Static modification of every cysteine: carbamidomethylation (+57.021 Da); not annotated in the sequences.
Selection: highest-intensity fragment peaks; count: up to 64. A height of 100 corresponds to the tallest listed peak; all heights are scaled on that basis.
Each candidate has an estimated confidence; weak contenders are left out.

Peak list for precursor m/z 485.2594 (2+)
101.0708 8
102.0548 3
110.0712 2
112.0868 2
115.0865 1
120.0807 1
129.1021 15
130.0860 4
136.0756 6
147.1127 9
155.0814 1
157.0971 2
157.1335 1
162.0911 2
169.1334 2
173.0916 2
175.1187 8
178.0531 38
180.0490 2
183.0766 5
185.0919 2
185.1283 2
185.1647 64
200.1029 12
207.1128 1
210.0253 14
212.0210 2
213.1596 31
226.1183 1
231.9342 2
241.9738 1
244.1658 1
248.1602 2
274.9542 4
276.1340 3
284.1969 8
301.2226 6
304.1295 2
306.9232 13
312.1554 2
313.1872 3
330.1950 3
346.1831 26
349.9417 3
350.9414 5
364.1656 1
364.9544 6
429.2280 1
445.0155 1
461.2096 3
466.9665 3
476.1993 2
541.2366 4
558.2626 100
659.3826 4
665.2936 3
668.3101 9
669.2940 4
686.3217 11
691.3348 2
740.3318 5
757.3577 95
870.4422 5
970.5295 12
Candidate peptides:
1. VIAQPDGNR | very strong
Monoisotopic mass: 968.5039 Da
Order not shown by the fragments: G7-N8
Peaks accounted for:
101.0708,Q immonium
112.0868,R-NH3 immonium
157.1335,internal-IA-CO
175.1187,y(1)
185.1283,internal-IA
185.1647,a(2)
200.1029,internal-AQ
213.1596,b(2)
226.1183,internal-QP
284.1969,b(3)
313.1872,internal-IAQ
346.1831,y(3)
461.2096,y(4)
541.2366,y(5)-NH3
558.2626,y(5)
668.3101,y(6)-H2O
669.2940,y(6)-NH3
686.3217,y(6)
740.3318,y(7)-NH3
757.3577,y(7)
870.4422,y(8)

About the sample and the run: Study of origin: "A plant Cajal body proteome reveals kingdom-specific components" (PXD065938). The analysed material came from Nicotiana benthamiana. Sample conditions: material: leaf nuclear fractions and isolated Cajal bodies; extract: fluorescence-activated sorted nuclei and particles, crosslink reversed; method: label-free, Orbitrap Exploris 480, top20 HCD; pooled peak list. Proteins were digested with trypsin. The peak lists were processed by MaxQuant, which moves fragments of known charge to their 1+ m/z.